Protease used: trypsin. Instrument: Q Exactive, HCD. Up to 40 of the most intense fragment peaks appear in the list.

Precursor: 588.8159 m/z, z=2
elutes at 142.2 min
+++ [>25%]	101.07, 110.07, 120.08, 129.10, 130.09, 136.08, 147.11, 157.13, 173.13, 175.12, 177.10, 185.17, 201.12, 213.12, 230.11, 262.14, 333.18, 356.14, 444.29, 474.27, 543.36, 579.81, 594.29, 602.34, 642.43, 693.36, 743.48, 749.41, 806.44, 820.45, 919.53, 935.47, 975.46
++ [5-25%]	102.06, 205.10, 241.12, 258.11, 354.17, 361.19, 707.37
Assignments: 147.11 [y1 +K] | 262.14 [y2 +D] | 333.18 [y3 +A] | 693.36 [y6 +GW[Trp->Kynurenin]L] | 806.44 [y7 +L] | 919.53 [y8 +L] | 258.11 [b2 +QE] | 129.10 [y1-18] | 130.09 [y1-17] | 354.17 [b3-17] | 101.07 [a1] | 230.11 [a2] | 579.81 [precursor-18(2+)] | 361.19 [internal LGW[Trp->Kynurenin]] | 474.27 [internal LLGW[Trp->Kynurenin]] | 102.06 [immonium E]
Sequence: QELLGW[Trp->Kynurenin]LADK
Conf.: very likely, 85%
Runners-up: anything else - long shot, 15%
Chemical formula: C53H85N13O17
Calculated monoisotopic mass: 1175.6186 Da
Explained intensity: 37%
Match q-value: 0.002
Protein: Cytoskeleton associated protein 5 (CKAP5, A0A3Q2U985)
Location: 995-1004
Organism: Gallus gallus
Stretches of unproven order: Q1-E2, G5-L7